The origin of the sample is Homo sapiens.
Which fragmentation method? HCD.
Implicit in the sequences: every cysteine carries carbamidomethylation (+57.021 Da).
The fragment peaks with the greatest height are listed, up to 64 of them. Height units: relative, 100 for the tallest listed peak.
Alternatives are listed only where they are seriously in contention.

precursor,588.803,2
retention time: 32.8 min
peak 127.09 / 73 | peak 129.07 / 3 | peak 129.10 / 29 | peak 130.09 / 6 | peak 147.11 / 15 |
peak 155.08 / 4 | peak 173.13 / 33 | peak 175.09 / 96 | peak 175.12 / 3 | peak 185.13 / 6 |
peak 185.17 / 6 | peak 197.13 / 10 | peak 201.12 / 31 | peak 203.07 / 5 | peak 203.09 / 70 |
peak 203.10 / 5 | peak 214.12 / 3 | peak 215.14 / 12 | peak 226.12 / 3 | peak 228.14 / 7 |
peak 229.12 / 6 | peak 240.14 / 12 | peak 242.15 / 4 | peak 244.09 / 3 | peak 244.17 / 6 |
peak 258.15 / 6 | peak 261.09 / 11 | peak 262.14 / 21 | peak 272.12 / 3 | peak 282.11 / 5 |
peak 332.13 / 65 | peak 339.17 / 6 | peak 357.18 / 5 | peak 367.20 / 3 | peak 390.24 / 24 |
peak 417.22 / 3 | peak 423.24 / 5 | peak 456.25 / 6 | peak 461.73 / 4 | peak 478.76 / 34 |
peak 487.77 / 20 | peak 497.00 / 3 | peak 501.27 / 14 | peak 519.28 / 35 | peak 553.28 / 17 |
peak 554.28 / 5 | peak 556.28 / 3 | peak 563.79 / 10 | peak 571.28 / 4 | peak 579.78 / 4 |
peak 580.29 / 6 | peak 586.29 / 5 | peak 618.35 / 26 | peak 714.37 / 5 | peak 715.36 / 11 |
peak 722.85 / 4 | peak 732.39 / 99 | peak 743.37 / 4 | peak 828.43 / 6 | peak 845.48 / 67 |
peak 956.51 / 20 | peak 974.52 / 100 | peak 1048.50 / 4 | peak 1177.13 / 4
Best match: AMEINVEKDK
Match confidence: 99%
Modified residues: none; Molecular formula: C49H85N13O18S; Cleavages seen: 9 of 9
Peak labels: 147.11 (y1), 262.14 (y2), 390.24 (y3), 519.28 (y4), 618.35 (y5), 732.39 (y6), 845.48 (y7), 423.24 (y7²⁺), 974.52 (y8), 487.77 (y8²⁺), 553.28 (y9²⁺), 203.09 (b2), 332.13 (b3), 129.10 (y1-H2O), 130.09 (y1-NH3), 501.27 (y4-H2O), 715.36 (y6-NH3), 956.51 (y8-H2O), 478.76 (y8-H2O²⁺), 175.09 (a2), 580.29 (prec-NH3²⁺), 201.12 (internal VE-CO), 214.12 (internal NV), 228.14 (internal IN), 229.12 (internal VE), 240.14 (internal EK-H2O), 258.15 (internal EK), 261.09 (internal ME), 339.17 (internal EIN-H2O), 357.18 (internal EIN), 456.25 (internal EINV)